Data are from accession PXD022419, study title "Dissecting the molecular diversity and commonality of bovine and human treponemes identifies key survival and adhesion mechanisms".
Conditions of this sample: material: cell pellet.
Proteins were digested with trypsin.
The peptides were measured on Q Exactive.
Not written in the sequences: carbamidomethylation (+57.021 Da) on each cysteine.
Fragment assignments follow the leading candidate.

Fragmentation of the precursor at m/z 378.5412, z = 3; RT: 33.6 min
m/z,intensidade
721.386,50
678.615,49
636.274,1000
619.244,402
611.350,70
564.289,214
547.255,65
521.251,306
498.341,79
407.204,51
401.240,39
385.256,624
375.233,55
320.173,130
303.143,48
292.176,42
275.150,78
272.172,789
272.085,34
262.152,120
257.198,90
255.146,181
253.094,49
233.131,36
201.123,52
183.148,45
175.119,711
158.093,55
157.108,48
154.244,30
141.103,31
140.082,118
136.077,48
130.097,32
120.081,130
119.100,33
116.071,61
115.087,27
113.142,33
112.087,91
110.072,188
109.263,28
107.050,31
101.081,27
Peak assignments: y1 175.119, y2 272.172, y3 385.256, y4 498.341, b2 320.173, b3 407.204, b4 521.251, b5 636.274, y1-H2O 157.108, y1-NH3 158.093, y2-NH3 255.146, b2-NH3 303.143, b5-NH3 619.244, a2 292.176, R-NH3 immonium 112.087, Y immonium 136.077
Ranking:
* RYSNDLLPR	confident, 99%
Elemental formula: C49H80N16O15; Monoisotopic mass: 1132.5989 Da; Precursor mass error: +2.5 ppm; Share of listed intensity explained: 72%; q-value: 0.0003; Source protein: Lipoprotein (HMPREF9195_01508, A0AA87NQS1); Position in protein: 53-61; Neutral mass: 1132.602 Da